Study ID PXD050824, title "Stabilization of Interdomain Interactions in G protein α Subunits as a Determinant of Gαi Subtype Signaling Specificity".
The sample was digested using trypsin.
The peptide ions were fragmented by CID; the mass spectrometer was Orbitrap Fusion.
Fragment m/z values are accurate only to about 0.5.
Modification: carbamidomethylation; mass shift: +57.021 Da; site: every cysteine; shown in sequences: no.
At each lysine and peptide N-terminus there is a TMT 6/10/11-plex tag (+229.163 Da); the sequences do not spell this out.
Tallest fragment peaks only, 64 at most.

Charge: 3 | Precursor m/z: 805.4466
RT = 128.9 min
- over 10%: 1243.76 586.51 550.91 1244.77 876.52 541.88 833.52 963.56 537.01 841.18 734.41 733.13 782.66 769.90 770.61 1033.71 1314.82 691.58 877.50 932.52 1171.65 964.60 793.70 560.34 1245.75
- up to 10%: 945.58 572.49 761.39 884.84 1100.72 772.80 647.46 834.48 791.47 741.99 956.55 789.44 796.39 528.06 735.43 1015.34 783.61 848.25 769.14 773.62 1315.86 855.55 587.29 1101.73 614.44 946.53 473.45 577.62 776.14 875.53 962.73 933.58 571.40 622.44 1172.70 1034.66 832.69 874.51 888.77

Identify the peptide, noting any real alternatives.
- VLTAFDSHAPLTVVSSSGQIR	confident, 99%

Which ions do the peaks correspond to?
473.45 y4; 560.34 y5; 647.46 y6; 734.41 y7; 833.52 y8; 932.52 y9; 1033.71 y10; 1243.76 y12; 622.44 y12 2+; 1314.82 y13; 769.90 y15 2+; 614.44 b4; 876.52 b6; 963.56 b7; 1100.72 b8; 550.91 b8 2+; 1171.65 b9; 586.51 b9 2+; 691.58 b11 2+; 741.99 b12 2+; 791.47 b13 2+; 841.18 b14 2+; 884.84 b15 2+; 945.58 b7-H2O; 733.13 b12-H2O 2+; 782.66 b13-H2O 2+; 875.53 b15-H2O 2+; 735.43 y7 isotope; 834.48 y8 isotope; 877.50 b6 isotope; 933.58 y9 isotope; 946.53 b7-H2O isotope; 964.60 b7 isotope; 1101.73 b8 isotope; 1172.70 b9 isotope; 1244.77 y12 isotope; 1315.86 y13 isotope